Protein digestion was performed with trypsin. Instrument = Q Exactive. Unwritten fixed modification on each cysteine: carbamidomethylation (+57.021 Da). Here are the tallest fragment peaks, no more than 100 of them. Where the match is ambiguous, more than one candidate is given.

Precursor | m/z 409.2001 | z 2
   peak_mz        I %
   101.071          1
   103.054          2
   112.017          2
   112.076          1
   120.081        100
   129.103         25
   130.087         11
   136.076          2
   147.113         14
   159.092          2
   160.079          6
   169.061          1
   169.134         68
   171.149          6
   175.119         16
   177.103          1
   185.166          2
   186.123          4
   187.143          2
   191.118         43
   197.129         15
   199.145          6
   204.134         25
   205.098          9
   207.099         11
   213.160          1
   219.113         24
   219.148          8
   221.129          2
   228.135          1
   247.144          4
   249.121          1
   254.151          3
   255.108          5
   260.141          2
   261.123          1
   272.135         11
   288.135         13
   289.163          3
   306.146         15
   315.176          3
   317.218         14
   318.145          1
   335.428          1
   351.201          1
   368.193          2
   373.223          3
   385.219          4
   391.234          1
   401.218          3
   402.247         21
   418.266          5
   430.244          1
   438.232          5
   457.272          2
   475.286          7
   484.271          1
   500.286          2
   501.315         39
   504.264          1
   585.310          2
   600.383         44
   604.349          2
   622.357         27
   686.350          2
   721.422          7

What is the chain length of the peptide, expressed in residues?
7 residues.

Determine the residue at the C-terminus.
K, that is, lysine.

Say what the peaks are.
- imm. F, 120.081
- y1-H2O, 129.103
- y1-NH3, 130.087
- y1, 147.113
- a2, 205.098
- y3, 351.201
- y4, 438.232
- y5, 585.310
- y6, 686.350

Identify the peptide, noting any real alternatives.
MTFSGFK 0.95

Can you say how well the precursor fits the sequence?
Taking 409.1993 as the calculated m/z, the error equals +2.0 ppm.

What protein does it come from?
Membrane protein insertase YidC (yidC, S6A9A8, Treponema pedis), residues 283 to 289.

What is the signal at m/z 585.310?
m/z 585.310, ion y5, the last 5 residues (FSGFK), charge 1+.

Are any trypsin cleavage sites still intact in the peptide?
It has none.